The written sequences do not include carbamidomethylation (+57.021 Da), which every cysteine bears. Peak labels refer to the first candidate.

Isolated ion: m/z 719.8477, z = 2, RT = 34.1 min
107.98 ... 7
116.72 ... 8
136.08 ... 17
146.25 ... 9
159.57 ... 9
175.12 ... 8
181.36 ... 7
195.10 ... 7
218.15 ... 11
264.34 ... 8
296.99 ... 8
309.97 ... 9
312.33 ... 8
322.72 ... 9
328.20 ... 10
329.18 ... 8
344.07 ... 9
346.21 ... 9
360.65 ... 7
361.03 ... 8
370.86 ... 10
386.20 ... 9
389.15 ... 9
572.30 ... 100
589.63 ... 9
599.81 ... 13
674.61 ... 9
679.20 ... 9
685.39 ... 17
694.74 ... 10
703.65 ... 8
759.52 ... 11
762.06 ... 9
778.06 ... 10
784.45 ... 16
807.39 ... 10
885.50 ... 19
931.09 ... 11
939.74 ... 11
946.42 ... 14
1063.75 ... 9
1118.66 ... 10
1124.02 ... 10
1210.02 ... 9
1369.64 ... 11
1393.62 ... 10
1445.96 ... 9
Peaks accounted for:
218.15,y2+
346.21,y3+
572.30,y5+
685.39,y6+
784.45,y7+
885.50,y8+
328.20,y3-H2O+
329.18,y3-NH3+
389.15,b4-H2O+
Peptide call: GTTM(ox)M(ox)TVLPEQAK 99%
Molecular formula: C59H103N15O22S2; Explained intensity: 36%; Cleavages seen: 6 of 12; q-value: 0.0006; Organism: Glycine max; Measured neutral mass: 1437.681 Da; Order not shown by the fragments: G1-M5, P9-E10, A12-K13

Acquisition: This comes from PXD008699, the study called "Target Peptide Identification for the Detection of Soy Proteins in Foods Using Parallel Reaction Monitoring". organism=Glycine max. Sample conditions: material: seed (soy ingredient); extract: Tris-HCl urea DTT PVPP buffer, tryptic digest. The protease here was trypsin. Fragment spectra were generated by HCD and measured on Q Exactive.